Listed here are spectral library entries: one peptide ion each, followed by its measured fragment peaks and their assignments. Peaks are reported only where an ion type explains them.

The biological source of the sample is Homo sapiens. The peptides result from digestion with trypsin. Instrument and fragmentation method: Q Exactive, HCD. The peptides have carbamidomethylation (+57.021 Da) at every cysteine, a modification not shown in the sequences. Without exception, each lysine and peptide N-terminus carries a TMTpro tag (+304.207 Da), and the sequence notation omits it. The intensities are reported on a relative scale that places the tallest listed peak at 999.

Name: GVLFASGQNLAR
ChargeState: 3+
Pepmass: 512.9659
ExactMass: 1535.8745
mz: [101.071,112.087,117.066,120.081,145.061,158.093,159.077,175.119,186.087,191.118,200.139,219.113,228.134,229.129,243.108,246.156,273.120,300.131,305.215,334.241,342.213,359.240,362.236,387.162,433.310,456.256,461.304,473.283,546.394,574.389,584.316,601.342,641.337,658.363,693.462,721.457,727.385,728.371,745.396,792.495,798.422,799.414,816.432,963.501]
intensity: [41,22,15,999,33,42,19,177,39,37,28,16,23,26,19,70,24,31,27,13,13,41,228,22,182,37,557,93,71,591,34,47,21,136,43,123,18,21,245,16,35,17,141,38]
assignment: ["imm Q","imm R-NH3","int SG-CO","imm F","int SG","y1-NH3+","int AS","y1+","int GQ","int FA-CO","int NL-CO","int FA","int NL","y2-NH3+","int QN","y2+","int SGQ","int GQN","tag ion","a1+","y3-NH3+","y3+","b1+","int SGQN","a2+","y4-NH3+","b2+","y4+","a3+","b3+","y5-NH3+","y5+","y6-NH3+","y6+","a4+","b4+","y7-H2O+","y7-NH3+","y7+","b5+","y8-H2O+","y8-NH3+","y8+","y9+"]
ID confidence: 99%

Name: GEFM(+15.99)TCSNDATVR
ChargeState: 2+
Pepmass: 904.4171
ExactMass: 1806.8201
mz: [112.087,158.092,175.119,257.161,274.187,305.214,358.209,362.235,375.234,428.261,429.244,446.272,463.283,491.278,544.272,561.298,610.352,638.346,658.315,675.341,721.384,762.374,822.430,872.417,922.405,1006.432,1023.453,1106.488,1253.559,1298.566,1382.595]
intensity: [37,83,390,80,68,109,46,94,48,42,38,999,89,251,40,60,379,146,38,48,104,83,58,416,199,54,93,69,112,69,37]
assignment: ["imm R-NH3","y1-NH3+","y1+","y2-NH3+","y2+","tag ion","y3-NH3+","b1+","y3+","y4-H2O+","y4-NH3+","y4+","a2+","b2+","y5-NH3+","y5+","a3+","b3+","y6-NH3+","y6+","b4-CH4SO+","y7+","b5-CH4SO+","prec-CH4SO++","y8+","y9-NH3+","y9+","y10-CH4SO+","y11-CH4SO+","b9-CH4SO+","y12-CH4SO+"]
ID confidence: 99%